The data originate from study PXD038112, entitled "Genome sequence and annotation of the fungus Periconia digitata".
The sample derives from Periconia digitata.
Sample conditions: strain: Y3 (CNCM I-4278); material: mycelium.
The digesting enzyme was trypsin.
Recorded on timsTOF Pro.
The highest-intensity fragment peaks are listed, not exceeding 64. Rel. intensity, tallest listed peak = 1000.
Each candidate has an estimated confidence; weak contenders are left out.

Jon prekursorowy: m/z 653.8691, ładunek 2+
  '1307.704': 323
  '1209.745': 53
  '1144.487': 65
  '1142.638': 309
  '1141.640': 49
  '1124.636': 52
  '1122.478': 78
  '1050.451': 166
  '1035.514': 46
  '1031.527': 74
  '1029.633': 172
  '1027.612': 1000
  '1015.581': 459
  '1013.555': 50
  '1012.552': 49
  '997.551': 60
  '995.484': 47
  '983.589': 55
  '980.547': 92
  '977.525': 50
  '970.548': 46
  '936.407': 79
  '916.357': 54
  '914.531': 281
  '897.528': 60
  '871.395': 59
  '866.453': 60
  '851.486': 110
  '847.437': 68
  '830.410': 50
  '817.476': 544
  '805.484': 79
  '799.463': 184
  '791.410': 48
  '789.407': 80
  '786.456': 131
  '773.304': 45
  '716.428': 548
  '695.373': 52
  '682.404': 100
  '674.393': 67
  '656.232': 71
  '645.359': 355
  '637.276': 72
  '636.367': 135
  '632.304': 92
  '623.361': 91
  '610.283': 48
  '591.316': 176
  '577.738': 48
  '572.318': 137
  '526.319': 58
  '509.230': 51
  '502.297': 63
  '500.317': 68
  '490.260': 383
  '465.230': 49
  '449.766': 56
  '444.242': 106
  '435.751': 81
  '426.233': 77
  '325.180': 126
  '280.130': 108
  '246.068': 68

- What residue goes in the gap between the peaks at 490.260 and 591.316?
  The interval measures 101.056 and matches threonine (T), residue mass 101.048.

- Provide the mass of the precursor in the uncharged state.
  1305.724 Da, where the mass equals 2 times (m/z − 1.00728).

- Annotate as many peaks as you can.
  y2 280.130; y4 490.260; y5 591.316; y9 1015.581; b4 502.297; b6 716.428; b7 817.476; b8 914.531; b9 1027.612; b10 1141.640; y9-18 997.551; b7-18 799.463; b10-17 1124.636; p-17^2 645.359; TPIN internal 426.233; PLTLT internal 526.319

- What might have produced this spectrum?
  - YKPLTLTPINF - confident

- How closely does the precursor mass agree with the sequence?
  m/z (calc) = 653.8739; error = -7.4 ppm.